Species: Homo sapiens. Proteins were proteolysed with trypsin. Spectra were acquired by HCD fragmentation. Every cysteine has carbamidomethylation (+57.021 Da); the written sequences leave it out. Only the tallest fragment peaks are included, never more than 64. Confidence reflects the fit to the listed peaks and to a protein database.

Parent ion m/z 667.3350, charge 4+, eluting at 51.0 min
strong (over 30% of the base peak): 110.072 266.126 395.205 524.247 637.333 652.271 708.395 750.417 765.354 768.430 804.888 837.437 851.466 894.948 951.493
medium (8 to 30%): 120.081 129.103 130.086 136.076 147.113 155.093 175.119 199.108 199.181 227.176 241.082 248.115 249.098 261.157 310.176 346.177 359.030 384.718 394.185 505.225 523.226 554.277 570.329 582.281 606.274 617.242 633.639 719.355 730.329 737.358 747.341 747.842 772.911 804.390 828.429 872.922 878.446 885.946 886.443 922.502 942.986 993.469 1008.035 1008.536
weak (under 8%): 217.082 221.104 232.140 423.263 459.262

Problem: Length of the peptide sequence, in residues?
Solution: Residue count: 23.

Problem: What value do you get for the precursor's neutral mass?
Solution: Mass (neutral) 2665.311 Da, computed as (m/z − 1.00728) × 4.

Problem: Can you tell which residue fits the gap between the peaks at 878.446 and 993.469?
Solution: Observed 115.023, residue mass 115.027, matched to aspartate (D).

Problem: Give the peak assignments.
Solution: 175.119: y1 +R, 232.140: y2 +G, 395.205: y3 +Y, 524.247: y4 +E, 637.333: y5 +L, 750.417: y6 +L, 851.466: y7 +T, 922.502: y8 +A, 708.395: y12^2, 772.911: y13^2 +E, 837.437: y14^2 +E, 894.948: y15^2 +D, 951.493: y16^2 +L, 1008.035: y17^2 +L, 266.126: b2 +HQ, 394.185: b4 +GA, 523.226: b5 +E, 652.271: b6 +E, 765.354: b7 +L, 878.446: b8 +L, 993.469: b9 +D, 747.842: b13^2, 804.390: b14^2 +I, 872.922: b15^2 +H, 582.281: b15^3, 828.429: y14-H2O^2, 885.946: y15-H2O^2, 886.443: y15-NH3^2, 942.986: y16-NH3^2, 248.115: b2-H2O, 249.098: b2-NH3, 747.341: b7-H2O, 737.358: a7, 199.181: int LL-CO, 217.082: int ES, 227.176: int LL, 110.072: immonium H, 136.076: immonium Y, 804.888: b14^2 M+1, 1008.536: y17^2 M+1

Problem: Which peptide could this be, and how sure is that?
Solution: HQGAEELLDEESRIHATLLEYGR (prob. 0.99)